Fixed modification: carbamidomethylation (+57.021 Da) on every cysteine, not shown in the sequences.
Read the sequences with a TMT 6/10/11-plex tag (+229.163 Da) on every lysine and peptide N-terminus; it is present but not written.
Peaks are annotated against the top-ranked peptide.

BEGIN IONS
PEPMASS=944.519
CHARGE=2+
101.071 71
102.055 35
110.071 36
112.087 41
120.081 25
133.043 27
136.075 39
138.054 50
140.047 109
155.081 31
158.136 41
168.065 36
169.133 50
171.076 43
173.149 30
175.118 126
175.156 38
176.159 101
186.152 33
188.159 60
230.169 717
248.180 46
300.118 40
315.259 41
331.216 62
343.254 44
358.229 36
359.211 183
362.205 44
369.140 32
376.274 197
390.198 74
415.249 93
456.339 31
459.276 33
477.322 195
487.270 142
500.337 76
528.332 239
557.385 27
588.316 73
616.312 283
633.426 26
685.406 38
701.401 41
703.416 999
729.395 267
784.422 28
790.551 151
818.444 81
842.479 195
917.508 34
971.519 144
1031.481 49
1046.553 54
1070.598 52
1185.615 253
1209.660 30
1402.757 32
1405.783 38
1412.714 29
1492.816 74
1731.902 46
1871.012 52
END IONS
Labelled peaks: y1 (376.274) | y2 (477.322) | y4 (703.416) | y5 (818.444) | y6 (917.508) | y7 (1046.553) | b1 (359.211) | b2 (487.270) | b3 (616.312) | b4 (729.395) | b5 (842.479) | b6 (971.519) | b7 (1070.598) | b8 (1185.615) | y4-18 (685.406) | a1 (331.216) | a2 (459.276) | a3 (588.316) | a4 (701.401) | immonium Q (101.071) | immonium E (102.055) | intact tag (230.169)
Top candidate: EQELIEVDPETK - 99%
Formula: C77[13C]8H140N16[15N]2O29; Bonds covered: 10 of 11; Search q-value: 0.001; Protein: Small ribosomal subunit protein eS17 (NEMVEDRAFT_v1g192160, A7SPQ4); Organism: Nematostella vectensis; Precursor neutral mass: 1887.023 Da

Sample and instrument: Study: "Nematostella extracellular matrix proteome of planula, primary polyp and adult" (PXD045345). In terms of species, the sample is from Nematostella vectensis. Protease for the digest: trypsin. Acquisition was done on Q Exactive.